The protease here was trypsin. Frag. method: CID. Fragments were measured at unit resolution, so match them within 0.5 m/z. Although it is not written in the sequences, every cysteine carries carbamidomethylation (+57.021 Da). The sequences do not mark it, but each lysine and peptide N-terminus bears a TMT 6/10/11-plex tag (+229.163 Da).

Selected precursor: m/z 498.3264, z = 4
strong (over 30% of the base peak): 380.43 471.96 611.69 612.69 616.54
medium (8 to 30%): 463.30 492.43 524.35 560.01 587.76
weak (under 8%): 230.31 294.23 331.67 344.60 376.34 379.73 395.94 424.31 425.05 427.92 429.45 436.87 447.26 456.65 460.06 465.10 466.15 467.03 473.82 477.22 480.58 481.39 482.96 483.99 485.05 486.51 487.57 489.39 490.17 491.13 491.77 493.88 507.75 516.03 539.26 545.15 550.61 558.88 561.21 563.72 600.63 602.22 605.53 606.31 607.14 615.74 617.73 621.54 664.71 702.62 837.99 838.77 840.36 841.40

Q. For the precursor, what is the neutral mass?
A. Take the m/z, subtract 1.00728, multiply what remains by 4, and you get 1989.276 Da.

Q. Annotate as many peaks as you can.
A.
376.34,y1
524.35,y6++
560.01,y7++
702.62,y10++
380.43,b3++
471.96,b5++ or y5-H2O++
616.54,y8++ or a2

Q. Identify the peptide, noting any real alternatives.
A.
* KGDIASLGGKK [high]

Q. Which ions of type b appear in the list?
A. b3.

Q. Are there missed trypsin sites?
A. Cleavage did not occur after K1 and K10; the total is 2.

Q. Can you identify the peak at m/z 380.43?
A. The ion b3++ accounts for m/z 380.43: the first 3 residues (KGD), charge 2+.

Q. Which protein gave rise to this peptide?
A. Protein canopy homolog 3 (Cnpy3, Q9DAU1), residues 215 to 225.